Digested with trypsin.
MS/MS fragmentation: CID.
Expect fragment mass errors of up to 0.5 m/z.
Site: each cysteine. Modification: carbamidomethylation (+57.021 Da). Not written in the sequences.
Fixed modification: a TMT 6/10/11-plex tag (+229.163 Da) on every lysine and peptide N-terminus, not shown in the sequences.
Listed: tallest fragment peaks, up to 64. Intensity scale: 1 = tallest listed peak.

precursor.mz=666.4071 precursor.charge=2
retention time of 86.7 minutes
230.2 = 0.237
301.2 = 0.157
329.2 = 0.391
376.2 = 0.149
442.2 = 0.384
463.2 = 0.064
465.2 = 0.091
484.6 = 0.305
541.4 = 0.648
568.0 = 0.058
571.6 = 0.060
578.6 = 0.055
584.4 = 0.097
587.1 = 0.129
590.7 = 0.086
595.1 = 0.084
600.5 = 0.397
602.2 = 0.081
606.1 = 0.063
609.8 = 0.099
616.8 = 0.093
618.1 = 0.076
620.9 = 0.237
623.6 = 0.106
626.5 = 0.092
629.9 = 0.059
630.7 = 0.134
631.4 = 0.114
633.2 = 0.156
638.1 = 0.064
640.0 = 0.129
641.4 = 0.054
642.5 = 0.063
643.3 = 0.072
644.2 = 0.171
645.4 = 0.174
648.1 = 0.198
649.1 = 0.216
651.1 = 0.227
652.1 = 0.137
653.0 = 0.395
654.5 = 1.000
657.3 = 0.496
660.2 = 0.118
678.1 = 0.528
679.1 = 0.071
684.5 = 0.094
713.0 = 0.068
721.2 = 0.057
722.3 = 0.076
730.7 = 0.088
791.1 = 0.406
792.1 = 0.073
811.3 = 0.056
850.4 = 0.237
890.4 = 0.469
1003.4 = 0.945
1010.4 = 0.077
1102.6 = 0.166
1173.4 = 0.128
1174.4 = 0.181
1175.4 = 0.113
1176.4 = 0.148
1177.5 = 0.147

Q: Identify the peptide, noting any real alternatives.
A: VLVIPVCFR [0.99]

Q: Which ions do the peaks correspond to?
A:
m/z 301.2: a1
m/z 329.2: b1
m/z 442.2: b2
m/z 465.2: y3-NH3
m/z 541.4: b3
m/z 654.5: b4
m/z 657.3: p-H2O++
m/z 678.1: y5
m/z 679.1: y5 isotope
m/z 791.1: y6
m/z 792.1: y6 isotope
m/z 850.4: b6
m/z 890.4: y7
m/z 1003.4: y8
m/z 1010.4: b7

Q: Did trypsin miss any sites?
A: None.